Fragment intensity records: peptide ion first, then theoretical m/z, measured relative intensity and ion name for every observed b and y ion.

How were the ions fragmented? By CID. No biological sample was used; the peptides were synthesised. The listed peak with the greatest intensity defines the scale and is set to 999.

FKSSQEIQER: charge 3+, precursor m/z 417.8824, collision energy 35
175.119/90 y1
216.614/60 y3²⁺
225.621/20 b4²⁺
273.156/200 y4²⁺
276.171/160 b2
289.650/150 b5²⁺
304.162/170 y2
337.677/50 y5²⁺
354.172/180 b6²⁺
401.706/190 y6²⁺
410.714/300 b7²⁺
432.220/999 y3
450.235/10 b4
474.743/30 b8²⁺
488.738/50 y8²⁺
545.304/310 y4
552.786/70 y9²⁺
578.293/60 b5
674.347/140 y5
707.336/210 b6
820.420/20 b7

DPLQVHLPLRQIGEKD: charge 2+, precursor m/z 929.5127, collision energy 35
448.204/20 y4
454.230/10 b4
553.298/20 b5
689.346/10 y6
690.357/30 b6
702.902/10 y12²⁺
766.931/30 y13²⁺
798.946/60 b14²⁺
803.441/80 b7
823.473/70 y14²⁺
845.448/20 y7
862.994/130 b15²⁺
871.999/999 y15²⁺
1055.584/240 y9
1168.668/70 y10
1169.679/30 b10
1305.727/80 y11
1404.796/30 y12
1410.822/30 b12

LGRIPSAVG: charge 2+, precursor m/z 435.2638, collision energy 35
175.108/40 y2
327.214/30 b3
348.214/90 b7²⁺
397.748/999 b8²⁺
440.298/20 b4
624.383/20 b6
695.420/180 b7

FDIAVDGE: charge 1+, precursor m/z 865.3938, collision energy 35
263.103/10 b2
320.109/40 y3
376.187/90 b3
419.177/230 y4
447.224/330 b4
490.214/250 y5
546.292/999 b5
603.298/260 y6
661.319/769 b6
718.341/539 b7

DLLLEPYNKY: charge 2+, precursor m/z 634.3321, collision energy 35
182.081/30 y1
229.118/160 b2
310.176/100 y2
342.202/480 b3
342.671/70 y5²⁺
407.193/20 y6²⁺
424.219/60 y3
455.286/350 b4
463.735/20 y7²⁺
520.277/200 y8²⁺
543.795/220 b9²⁺
576.819/40 y9²⁺
584.329/709 b5
587.282/60 y4
681.382/30 b6
684.335/999 y5
813.378/749 y6
844.445/110 b7
926.462/490 y7
958.488/210 b8
1039.546/160 y8
1086.583/370 b9

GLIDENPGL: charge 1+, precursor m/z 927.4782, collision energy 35
286.176/150 y3
399.224/70 b4
400.219/190 y4
528.266/80 b5
529.262/160 y5
642.309/999 b6
644.289/140 y6
739.362/110 b7
757.373/180 y7
796.384/260 b8

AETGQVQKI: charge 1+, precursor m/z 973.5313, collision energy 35
302.135/20 b3
359.156/10 b4
388.255/60 y3
487.324/280 y4
586.283/370 b6
615.382/50 y5
672.404/120 y6
714.342/320 b7
773.452/999 y7
842.437/260 b8
902.494/30 y8

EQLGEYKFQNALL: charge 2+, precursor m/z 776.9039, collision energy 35
245.186/33 y2
258.108/33 b2
316.223/33 y3
371.193/33 b3
428.214/16 b4
430.266/33 y4
557.257/98 b5
558.325/98 y5
591.811/33 y10²⁺
619.296/49 b10²⁺
648.353/82 y11²⁺
654.815/459 b11²⁺
705.393/115 y6
711.357/999 b12²⁺
720.320/246 b6
833.488/131 y7
848.415/82 b7
995.483/65 b8
996.551/262 y8
1123.542/131 b9
1125.594/49 y9
1182.615/147 y10
1237.585/49 b10
1295.699/115 y11
1308.622/82 b11

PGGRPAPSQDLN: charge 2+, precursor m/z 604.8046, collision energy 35
246.145/54 y2
360.693/21 b8²⁺
361.172/21 y3
368.204/140 b4
424.722/97 b9²⁺
465.257/32 b5
482.236/999 b10²⁺
489.230/64 y4
499.257/21 y9²⁺
536.294/408 b6
538.778/945 b11²⁺
556.278/64 y11²⁺
576.262/43 y5
633.347/32 b7
673.315/236 y6
720.379/75 b8
744.352/11 y7
841.405/107 y8
848.437/161 b9
963.464/215 b10
1054.528/21 y10
1076.548/86 b11
1111.549/21 y11

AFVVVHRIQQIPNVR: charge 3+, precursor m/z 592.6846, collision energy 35
175.119/20 y1
219.113/130 b2
274.187/20 y2
318.181/150 b3
388.230/10 y3
405.243/50 b7²⁺
417.250/110 b4
427.746/20 y7²⁺
461.785/50 b8²⁺
484.288/20 y8²⁺
485.283/200 y4
516.318/140 b5
525.814/80 b9²⁺
562.338/220 y9²⁺
598.367/30 y5
630.868/480 y10²⁺
646.385/70 b11²⁺
653.377/60 b6
680.402/969 y11²⁺
694.912/30 b12²⁺
726.426/80 y6
729.936/999 y12²⁺
751.933/30 b13²⁺
779.470/669 y13²⁺
801.467/150 b14²⁺
809.478/30 b7
853.005/20 y14²⁺
854.484/50 y7
922.562/20 b8
967.568/10 y8

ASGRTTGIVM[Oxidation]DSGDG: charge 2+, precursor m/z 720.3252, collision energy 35
335.120/50 y4
372.199/40 b4
450.147/130 y5
473.247/60 b5
553.269/80 b11²⁺
574.294/230 b6
597.182/789 y6
612.780/10 y12²⁺
625.296/130 b13²⁺
631.316/80 b7
641.291/140 y13²⁺
682.809/769 b14²⁺
684.807/80 y14²⁺
696.250/669 y7
744.400/999 b8
809.335/50 y8
843.468/879 b9
866.356/140 y9
967.404/70 y10
990.504/460 b10
1068.451/50 y11
1105.531/230 b11
1192.563/50 b12
1249.584/10 b13
1281.574/10 y13

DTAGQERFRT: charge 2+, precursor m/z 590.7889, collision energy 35
423.235/30 y3
447.233/10 y7²⁺
482.752/170 y8²⁺
531.260/110 b9²⁺
533.275/999 y9²⁺
579.336/30 y4
758.343/20 b7